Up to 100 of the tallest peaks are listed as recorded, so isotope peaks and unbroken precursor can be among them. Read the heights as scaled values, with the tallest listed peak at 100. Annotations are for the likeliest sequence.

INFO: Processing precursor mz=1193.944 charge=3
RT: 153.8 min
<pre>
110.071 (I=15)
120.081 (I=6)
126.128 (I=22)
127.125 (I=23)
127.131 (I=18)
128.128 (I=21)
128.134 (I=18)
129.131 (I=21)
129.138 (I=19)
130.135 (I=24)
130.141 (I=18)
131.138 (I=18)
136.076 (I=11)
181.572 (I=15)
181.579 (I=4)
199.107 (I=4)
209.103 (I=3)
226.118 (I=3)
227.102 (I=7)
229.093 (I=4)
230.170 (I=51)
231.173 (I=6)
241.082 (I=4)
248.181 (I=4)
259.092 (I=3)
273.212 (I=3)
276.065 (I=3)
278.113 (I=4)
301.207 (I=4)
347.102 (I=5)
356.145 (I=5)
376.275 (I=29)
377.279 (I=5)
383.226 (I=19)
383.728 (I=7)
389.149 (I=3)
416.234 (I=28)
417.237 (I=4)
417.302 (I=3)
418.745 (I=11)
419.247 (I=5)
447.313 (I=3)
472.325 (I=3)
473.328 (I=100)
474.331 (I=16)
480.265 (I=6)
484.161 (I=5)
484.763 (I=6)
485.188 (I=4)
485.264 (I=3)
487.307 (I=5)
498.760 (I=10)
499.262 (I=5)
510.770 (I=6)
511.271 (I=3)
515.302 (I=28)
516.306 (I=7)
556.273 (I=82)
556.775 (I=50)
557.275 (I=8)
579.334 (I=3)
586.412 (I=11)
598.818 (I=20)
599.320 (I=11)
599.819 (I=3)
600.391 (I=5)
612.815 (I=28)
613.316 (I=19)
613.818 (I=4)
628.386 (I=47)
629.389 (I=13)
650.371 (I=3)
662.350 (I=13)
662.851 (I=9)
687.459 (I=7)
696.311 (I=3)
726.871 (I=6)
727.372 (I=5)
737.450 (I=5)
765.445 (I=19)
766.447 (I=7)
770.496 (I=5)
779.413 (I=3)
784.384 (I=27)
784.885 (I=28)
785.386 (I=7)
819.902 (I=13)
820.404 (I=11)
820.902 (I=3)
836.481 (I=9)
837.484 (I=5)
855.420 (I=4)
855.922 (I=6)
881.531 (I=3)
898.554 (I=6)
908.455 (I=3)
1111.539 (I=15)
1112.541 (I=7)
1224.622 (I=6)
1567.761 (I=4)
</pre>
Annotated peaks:
y1+	376.275
y2+	473.328
y3+	586.412
y4+	687.459
b1+	301.207
b2+	416.234
b3+	515.302
b4+	628.386
b5+	765.445
b5++	383.226
b6+	836.481
b6++	418.745
b7++	498.760
b8+	1111.539
b8++	556.273
b9+	1224.622
b9++	612.815
b10++	662.350
b11++	726.871
b12+	1567.761
b12++	784.384
b13++	819.902
b14++	855.420
y5-CH4SO+	770.496
y6-CH4SO+	898.554
a1+	273.212
a3+	487.307
a4+	600.391
a5+	737.450
int. HA	209.103
int. NN	229.093
int. C(cam)D	276.065
int. YN	278.113
int. AC(cam)D	347.102
int. C(cam)DI	389.149
int. HAC(cam)D	484.161
imm H	110.071
imm Y	136.076
cleaved tag	230.170
reporter ion	126.128
reporter ion	127.125
reporter ion	127.131
reporter ion	128.128
reporter ion	128.134
reporter ion	129.131
reporter ion	129.138
reporter ion	130.135
reporter ion	130.141
reporter ion	131.138
cleaved tag M+1	231.173
y1+ M+1	377.279
b5++ M+1	383.728
b2+ M+1	417.237
b6++ M+1	419.247
y2+ M+1	474.331
b7++ M+1	499.262
b3+ M+1	516.306
b8++ M+1	556.775
b8++ M+2	557.275
b9++ M+1	613.316
b9++ M+2	613.818
b4+ M+1	629.389
b10++ M+1	662.851
b11++ M+1	727.372
b5+ M+1	766.447
b12++ M+1	784.885
b12++ M+2	785.386
b13++ M+1	820.404
b13++ M+2	820.902
b6+ M+1	837.484
b14++ M+1	855.922
b8+ M+1	1112.541
Top hit: (tmt)-ADVIHAC(cam)DIVEDAAIAYGYNNIQM(ox)TLPK(tmt)
Posterior probability: 99%
PTMs: a TMT 6/10/11-plex tag on the N-terminus, carbamidomethylation on C7, oxidation on M24 and a TMT 6/10/11-plex tag on K28; Formula: C152[13C]8H253N37[15N]2O49S2; Calculated monoisotopic mass: 3578.8155 Da; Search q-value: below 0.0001; Observed mass: 3578.810 Da

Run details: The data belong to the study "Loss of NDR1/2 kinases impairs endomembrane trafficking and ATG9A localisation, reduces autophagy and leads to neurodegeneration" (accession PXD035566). Sample organism: Mus musculus. For digestion, trypsin was used. Run on Orbitrap Eclipse, fragmented with HCD.